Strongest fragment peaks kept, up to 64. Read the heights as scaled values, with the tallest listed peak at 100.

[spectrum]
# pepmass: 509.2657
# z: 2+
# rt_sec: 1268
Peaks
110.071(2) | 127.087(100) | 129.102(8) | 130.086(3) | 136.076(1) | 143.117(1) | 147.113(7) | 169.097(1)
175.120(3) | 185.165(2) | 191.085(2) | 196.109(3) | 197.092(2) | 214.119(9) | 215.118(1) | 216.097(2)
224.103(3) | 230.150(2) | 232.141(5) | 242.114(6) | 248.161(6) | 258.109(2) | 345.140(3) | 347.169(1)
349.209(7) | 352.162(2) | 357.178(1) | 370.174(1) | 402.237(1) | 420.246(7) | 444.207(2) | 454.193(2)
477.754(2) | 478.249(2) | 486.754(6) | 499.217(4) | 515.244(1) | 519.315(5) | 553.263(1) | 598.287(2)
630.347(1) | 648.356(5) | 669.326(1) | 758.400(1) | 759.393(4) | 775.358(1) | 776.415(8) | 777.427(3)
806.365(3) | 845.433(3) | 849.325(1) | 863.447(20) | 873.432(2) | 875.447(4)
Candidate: (+57.02)-PSQEVATTK
How sure: moderate
Neutral mass: 1016.517 Da
Identified fragments: 127.087 a1; 129.102 y1-H2O; 130.086 y1-NH3; 147.113 y1; 214.119 a2; 216.097 int SQ; 224.103 b2-H2O; 230.150 y2-H2O; 242.114 b2; 248.161 y2; 258.109 int QE; 345.140 int SQE; 349.209 y3; 352.162 b3-H2O; 357.178 int QEV; 370.174 b3; 402.237 y4-H2O; 420.246 y4; 444.207 int SQEV; 499.217 b4; 519.315 y5; 598.287 b5; 630.347 y6-H2O; 648.356 y6; 669.326 b6; 758.400 y7-H2O; 759.393 y7-NH3; 776.415 y7; 845.433 y8-H2O; 863.447 y8

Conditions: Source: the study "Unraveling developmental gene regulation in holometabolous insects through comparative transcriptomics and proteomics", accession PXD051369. The biological source of the sample is Bombyx mori. Experimental condition: material: whole animal; time: egg, freshly laid (white); stage: egg. Proteolysis was carried out with trypsin. Setup: Orbitrap Exploris 480, HCD.